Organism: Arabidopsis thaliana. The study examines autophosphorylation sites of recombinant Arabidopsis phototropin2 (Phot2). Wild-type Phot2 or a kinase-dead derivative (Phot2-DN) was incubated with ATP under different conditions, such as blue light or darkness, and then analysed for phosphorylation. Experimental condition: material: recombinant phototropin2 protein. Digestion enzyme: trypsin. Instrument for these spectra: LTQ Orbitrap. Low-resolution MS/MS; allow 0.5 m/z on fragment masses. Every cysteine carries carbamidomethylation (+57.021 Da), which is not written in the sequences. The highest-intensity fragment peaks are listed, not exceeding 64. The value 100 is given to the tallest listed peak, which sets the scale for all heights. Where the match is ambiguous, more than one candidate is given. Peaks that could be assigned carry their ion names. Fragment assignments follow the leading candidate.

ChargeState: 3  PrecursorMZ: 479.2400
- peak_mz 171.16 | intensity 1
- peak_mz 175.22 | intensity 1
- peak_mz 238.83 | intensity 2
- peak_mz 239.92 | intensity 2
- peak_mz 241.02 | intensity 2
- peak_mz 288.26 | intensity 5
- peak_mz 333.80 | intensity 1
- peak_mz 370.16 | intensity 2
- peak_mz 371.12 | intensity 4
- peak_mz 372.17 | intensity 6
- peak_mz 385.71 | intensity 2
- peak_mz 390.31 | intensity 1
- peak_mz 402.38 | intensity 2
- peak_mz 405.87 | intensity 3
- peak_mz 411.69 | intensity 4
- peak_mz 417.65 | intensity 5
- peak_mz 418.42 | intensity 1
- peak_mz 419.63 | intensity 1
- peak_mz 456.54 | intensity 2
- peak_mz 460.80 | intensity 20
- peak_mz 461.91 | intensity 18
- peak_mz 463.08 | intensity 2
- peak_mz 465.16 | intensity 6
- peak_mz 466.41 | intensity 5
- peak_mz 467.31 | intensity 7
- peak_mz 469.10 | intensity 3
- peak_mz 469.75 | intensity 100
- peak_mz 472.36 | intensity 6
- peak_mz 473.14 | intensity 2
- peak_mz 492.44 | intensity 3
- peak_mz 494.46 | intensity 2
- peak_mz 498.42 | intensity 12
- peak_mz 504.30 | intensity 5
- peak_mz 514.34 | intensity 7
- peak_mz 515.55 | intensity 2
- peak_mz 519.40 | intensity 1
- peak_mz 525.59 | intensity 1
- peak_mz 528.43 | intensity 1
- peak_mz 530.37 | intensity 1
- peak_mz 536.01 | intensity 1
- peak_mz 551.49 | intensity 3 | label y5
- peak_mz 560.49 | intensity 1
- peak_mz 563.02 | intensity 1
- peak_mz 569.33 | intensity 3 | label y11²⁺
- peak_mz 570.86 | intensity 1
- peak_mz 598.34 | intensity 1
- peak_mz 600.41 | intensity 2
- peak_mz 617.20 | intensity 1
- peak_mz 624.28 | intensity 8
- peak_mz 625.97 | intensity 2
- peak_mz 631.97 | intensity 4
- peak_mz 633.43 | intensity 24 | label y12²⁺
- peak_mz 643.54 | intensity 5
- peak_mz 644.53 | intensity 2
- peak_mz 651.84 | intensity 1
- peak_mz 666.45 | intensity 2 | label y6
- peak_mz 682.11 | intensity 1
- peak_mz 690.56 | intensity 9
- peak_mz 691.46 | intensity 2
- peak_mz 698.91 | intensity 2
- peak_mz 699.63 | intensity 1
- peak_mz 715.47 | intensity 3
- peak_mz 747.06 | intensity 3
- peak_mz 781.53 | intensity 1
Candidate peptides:
1. AVKPDSGDDGISFK (high)
Calculated mass: 1434.6991 Da | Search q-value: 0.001 | Observed mass: 1434.698 Da